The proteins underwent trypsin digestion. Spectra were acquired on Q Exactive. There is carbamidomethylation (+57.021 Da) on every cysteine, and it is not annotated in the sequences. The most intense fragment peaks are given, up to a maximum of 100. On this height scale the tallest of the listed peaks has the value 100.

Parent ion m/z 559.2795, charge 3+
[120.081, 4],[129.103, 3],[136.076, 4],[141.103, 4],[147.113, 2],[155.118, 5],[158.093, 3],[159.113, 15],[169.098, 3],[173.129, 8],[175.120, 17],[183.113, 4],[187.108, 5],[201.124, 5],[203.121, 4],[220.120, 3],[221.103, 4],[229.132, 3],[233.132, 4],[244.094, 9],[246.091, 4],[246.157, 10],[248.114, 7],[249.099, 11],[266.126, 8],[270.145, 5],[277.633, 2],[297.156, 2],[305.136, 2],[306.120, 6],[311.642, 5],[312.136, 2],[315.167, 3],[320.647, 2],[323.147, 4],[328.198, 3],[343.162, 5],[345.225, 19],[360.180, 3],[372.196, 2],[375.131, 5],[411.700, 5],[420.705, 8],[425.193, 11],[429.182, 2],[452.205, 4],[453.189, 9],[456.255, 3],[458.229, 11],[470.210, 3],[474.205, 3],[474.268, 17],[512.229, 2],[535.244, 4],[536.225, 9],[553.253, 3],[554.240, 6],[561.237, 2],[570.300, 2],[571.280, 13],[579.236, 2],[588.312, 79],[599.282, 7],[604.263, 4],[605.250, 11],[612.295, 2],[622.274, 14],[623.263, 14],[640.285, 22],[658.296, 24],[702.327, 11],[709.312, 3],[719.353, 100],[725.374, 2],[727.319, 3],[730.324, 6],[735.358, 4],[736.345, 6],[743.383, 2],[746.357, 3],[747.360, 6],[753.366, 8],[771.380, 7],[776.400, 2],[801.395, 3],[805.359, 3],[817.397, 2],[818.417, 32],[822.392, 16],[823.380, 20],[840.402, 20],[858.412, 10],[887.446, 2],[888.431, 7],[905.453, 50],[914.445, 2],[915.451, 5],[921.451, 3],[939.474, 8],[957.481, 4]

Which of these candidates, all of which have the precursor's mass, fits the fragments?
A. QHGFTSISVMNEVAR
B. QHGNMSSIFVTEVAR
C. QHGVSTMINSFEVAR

Answer A: QHGFTSISVMNEVAR.

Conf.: 99%
Fragment annotation: 719.353 (y6), 588.312 (y5), 905.453 (y8), 818.417 (y7), 658.296 (b6), 640.285 (b6-H2O), 840.402 (b8-H2O), 345.225 (y3), 175.120 (y1), 474.268 (y4), 159.113 (int. SV-CO), 571.280 (y5-NH3), 702.327 (y6-NH3), 249.099 (b2-NH3), 246.157 (y2), 858.412 (b8), 244.094 (int. NE), 453.189 (b4-NH3), 420.705 (b8-H2O++), 753.366 (b7-H2O), 173.129 (int. SI-CO), 266.126 (b2), 939.474 (b9-H2O), 248.114 (b2-H2O), 888.431 (y8-NH3), 771.380 (b7), 306.120 (b3-NH3), 554.240 (b5-NH3), 375.131 (int. MNE), 187.108 (int. SV), 201.124 (int. SI), 343.162 (int. NEV), 957.481 (b9), 323.147 (b3), 246.091 (int. MN), 120.081 (immonium F), 183.113 (int. SI-H2O), 452.205 (b4-H2O), 169.098 (int. SV-H2O), 328.198 (y3-NH3), 229.132 (y2-NH3), 553.253 (b5-H2O), 474.205 (int. VMNE), 360.180 (y6++), 158.093 (y1-NH3), 456.255 (y4-H2O), 801.395 (y7-NH3), 570.300 (y5-H2O), 887.446 (y8-H2O), 305.136 (b3-H2O), 743.383 (a7), 320.647 (b6-H2O++)